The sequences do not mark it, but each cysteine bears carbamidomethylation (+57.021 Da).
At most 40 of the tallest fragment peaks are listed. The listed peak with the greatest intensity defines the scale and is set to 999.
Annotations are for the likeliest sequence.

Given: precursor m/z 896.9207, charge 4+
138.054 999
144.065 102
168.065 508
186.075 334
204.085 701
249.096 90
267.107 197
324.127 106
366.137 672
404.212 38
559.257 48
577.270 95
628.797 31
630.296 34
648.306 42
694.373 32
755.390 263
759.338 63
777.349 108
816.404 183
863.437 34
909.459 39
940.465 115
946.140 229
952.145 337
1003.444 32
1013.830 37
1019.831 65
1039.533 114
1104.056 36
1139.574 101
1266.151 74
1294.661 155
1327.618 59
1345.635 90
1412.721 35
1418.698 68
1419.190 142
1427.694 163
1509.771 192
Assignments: no ion series assigned
Sequence: no peptide assigned
Precursor neutral mass: 3583.654 Da

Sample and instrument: Sample: Homo sapiens. The study maps O-glucosylation of EGF repeats on fibrillin-1, fibrillin-2 and LTBP1 by the O-glucosyltransferases POGLUT2 and POGLUT3. Endogenous FBN1 immunoprecipitated from primary dermal fibroblast medium and recombinant protein fragments expressed in wild-type or POGLUT2/3 double-knockout HEK293T cells were digested and analysed by LC-MS/MS to find and quantify modified peptides. The sample: strain: HEK293T; material: recombinant protein purified from conditioned medium; genotype: wild type; protein: LTBP1. Proteins were proteolysed with trypsin. Acquisition: HCD on Q Exactive.